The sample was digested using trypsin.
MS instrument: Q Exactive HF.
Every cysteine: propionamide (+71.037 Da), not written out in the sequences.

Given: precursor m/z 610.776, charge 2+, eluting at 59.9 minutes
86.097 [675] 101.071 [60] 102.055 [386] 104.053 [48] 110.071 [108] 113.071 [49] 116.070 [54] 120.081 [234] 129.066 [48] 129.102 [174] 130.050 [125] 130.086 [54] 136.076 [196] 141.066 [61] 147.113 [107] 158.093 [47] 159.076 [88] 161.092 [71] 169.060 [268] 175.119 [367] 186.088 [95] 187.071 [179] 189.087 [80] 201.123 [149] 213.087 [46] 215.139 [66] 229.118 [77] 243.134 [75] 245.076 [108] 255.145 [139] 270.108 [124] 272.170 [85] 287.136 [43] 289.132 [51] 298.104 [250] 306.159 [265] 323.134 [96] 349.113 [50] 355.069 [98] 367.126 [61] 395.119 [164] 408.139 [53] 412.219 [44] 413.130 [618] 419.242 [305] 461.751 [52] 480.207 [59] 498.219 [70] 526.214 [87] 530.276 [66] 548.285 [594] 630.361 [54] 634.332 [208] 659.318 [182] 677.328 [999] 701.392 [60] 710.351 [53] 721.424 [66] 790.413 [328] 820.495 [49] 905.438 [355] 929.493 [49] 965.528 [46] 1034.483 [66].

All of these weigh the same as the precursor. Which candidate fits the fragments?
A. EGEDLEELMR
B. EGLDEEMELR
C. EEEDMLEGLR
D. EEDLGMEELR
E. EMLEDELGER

The answer is A, EGEDLEELMR. Matched b and y ion counts: 9 for A, 5 for B, 1 for C, 2 for D and 1 for E.

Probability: 99%
Fragment matches:
imm(L/I) 86.097
a1 102.055
imm(M) 104.053
y1-17 158.093
a2 159.076
b2-18 169.060
y1 175.119
b2 187.071
internal DL-28 201.123
internal LE-28 215.139
internal DL 229.118
internal LE 243.134
internal ED 245.076
y2-17 289.132
b3-18 298.104
y2 306.159
b4-18 413.130
y3 419.242
b5-18 526.214
y4-18 530.276
y4 548.285
y5-18 659.318
y5 677.328
y6 790.413
y7 905.438
y8 1034.483